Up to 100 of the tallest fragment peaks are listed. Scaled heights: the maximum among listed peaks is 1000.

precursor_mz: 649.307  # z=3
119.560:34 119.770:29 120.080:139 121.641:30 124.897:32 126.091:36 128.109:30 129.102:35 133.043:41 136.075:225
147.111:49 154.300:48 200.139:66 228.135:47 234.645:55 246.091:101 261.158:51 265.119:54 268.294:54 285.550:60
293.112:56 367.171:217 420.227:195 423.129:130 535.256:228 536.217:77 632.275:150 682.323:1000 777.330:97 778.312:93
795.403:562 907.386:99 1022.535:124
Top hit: MNTVDAYENLLFDC[+57.0215]LK, almost certain, 99%
PTMs: carbamidomethylation on C14 | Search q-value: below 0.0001 | Precursor neutral mass: 1944.899 Da
Marked peaks: immonium F = 120.080; y1-H2O = 129.102; immonium C(cam) = 133.043; immonium Y = 136.075; y1 = 147.111; int NL-CO = 200.139; int NL = 228.135; b2 = 246.091; int LF = 261.158; int YE-CO = 265.119; int YE = 293.112; y3 = 420.227; y4 = 535.256; int LFDC[+57.0215] = 536.217; b6 = 632.275; y5 = 682.323; b7-H2O = 777.330; b7-NH3 = 778.312; y6 = 795.403; y8 = 1022.535

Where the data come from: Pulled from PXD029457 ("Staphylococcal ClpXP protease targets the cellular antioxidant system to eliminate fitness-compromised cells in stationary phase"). Organism: Staphylococcus aureus. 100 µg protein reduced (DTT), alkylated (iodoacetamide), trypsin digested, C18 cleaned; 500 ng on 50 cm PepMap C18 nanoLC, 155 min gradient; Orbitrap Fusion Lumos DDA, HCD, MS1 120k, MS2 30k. Digestion enzyme: trypsin. Recorded on Orbitrap Fusion Lumos.